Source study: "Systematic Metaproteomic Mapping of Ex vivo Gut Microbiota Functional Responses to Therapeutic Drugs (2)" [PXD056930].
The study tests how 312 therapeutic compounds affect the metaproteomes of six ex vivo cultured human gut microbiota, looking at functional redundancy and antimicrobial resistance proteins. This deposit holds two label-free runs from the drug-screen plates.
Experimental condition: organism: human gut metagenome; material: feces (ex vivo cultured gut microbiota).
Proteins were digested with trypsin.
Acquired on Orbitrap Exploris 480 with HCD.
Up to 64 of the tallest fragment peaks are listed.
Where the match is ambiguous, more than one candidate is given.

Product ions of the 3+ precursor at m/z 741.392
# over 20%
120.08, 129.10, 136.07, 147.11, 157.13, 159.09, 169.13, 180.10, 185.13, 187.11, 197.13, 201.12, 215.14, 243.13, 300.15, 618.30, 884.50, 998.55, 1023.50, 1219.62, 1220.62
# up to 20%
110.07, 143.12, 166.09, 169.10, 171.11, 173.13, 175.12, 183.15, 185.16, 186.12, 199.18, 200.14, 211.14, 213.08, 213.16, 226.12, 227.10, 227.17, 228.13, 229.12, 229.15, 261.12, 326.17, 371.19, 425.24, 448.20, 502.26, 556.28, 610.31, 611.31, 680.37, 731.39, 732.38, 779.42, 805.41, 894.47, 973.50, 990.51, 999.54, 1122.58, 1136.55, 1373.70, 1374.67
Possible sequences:
#1 IESGIIHVGDEVEILGLGEDK, 90%
Modifications: none
Matched intensity: 24%
Cleavages seen: 8 of 20
Explained peaks:
- y1-H2O+, 129.10
- a2+, 215.14
- b2+, 243.13
- y6+, 618.30
- y1+, 147.11
- immonium H, 110.07
- y7+, 731.39
- y13+, 1373.70
- y4+, 448.20
- y15++, 805.41
- y19++, 990.51
- b8++, 425.24
- y9+, 973.50
- b10-H2O++, 502.26